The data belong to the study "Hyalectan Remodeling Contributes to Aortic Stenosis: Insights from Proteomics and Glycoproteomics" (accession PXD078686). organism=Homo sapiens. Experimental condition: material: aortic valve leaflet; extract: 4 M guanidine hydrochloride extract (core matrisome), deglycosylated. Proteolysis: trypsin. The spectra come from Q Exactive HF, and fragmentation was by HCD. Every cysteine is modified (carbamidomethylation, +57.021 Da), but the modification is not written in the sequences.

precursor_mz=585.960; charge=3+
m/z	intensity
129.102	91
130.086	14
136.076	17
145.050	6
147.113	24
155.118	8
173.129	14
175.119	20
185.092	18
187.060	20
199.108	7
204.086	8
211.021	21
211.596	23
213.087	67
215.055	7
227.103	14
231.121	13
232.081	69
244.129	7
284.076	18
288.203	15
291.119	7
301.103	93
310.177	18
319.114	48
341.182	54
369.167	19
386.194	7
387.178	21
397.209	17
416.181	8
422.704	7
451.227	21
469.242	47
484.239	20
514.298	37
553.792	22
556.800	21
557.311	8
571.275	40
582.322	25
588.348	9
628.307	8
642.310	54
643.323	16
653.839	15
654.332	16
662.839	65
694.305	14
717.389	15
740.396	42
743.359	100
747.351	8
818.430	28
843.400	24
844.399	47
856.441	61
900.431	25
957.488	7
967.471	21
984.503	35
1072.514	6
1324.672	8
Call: [-17.0265]-QVGEAVRDFSLSSSYK
How sure: 90%
Modified residues: cyclisation to pyroglutamate on the N-terminus | Calculated monoisotopic mass: 1754.8475 Da | Backbone bonds with an ion: 7 of 15 | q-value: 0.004 | Organism: Homo sapiens | Measured neutral mass: 1754.858 Da
Annotated peaks:
129.102	91	y1-H2O
130.086	14	y1-NH3
136.076	17	Y immonium
145.050	6	?
147.113	24	y1
155.118	8	?
173.129	14	?
175.119	20	?
185.092	18	?
187.060	20	?
199.108	7	y3 2+
204.086	8	?
211.021	21	?
211.596	23	?
213.087	67	?
215.055	7	?
227.103	14	?
231.121	13	?
232.081	69	?
244.129	7	?
284.076	18	?
288.203	15	?
291.119	7	?
301.103	93	?
310.177	18	y2
319.114	48	?
341.182	54	?
369.167	19	?
386.194	7	y7 2+
387.178	21	?
397.209	17	y3
416.181	8	?
422.704	7	?
451.227	21	?
469.242	47	?
484.239	20	y4
514.298	37	?
553.792	22	?
556.800	21	?
557.311	8	?
571.275	40	y5
582.322	25	?
588.348	9	?
628.307	8	b12-NH3 2+
642.310	54	?
643.323	16	?
653.839	15	?
654.332	16	?
662.839	65	?
694.305	14	?
717.389	15	?
740.396	42	?
743.359	100	?
747.351	8	?
818.430	28	?
843.400	24	?
844.399	47	?
856.441	61	?
900.431	25	?
957.488	7	?
967.471	21	b9-H2O
984.503	35	?
1072.514	6	b10
1324.672	8	?